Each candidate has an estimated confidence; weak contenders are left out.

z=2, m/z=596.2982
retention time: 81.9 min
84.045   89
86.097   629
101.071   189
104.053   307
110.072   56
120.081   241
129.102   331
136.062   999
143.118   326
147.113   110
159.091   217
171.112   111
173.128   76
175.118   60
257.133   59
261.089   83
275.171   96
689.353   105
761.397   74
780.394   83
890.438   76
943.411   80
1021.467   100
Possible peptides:
#1 GLMEQC(cam)VVGAK [secure]
PTMs: carbamidomethylation on C6
Formula: C49H86N14O16S2
Mass error: +2.6 ppm
Intensity explained: 54%
Backbone bonds with an ion: 5 of 10
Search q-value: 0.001
Observed mass: 1190.582 Da
Matched peaks:
147.113 → y1+
275.171 → y3+
761.397 → y7+
890.438 → y8+
171.112 → b2+
129.102 → y1-H2O+
143.118 → a2+
261.089 → internal-ME
84.045 → Imm-E-H2O
86.097 → Imm-L/I
101.071 → Imm-Q
104.053 → Imm-M

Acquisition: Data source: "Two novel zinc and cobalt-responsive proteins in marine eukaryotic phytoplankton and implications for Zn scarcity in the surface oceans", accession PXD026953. Sample details: organism: Thalassiosira pseudonana; strain: CCMP1335; material: whole cells; treatment: zinc added (no cobalt); time: log phase; medium: EDTA-buffered trace metal seawater medium. Enzymatic digestion was performed using trypsin. Acquisition was done on Q Exactive.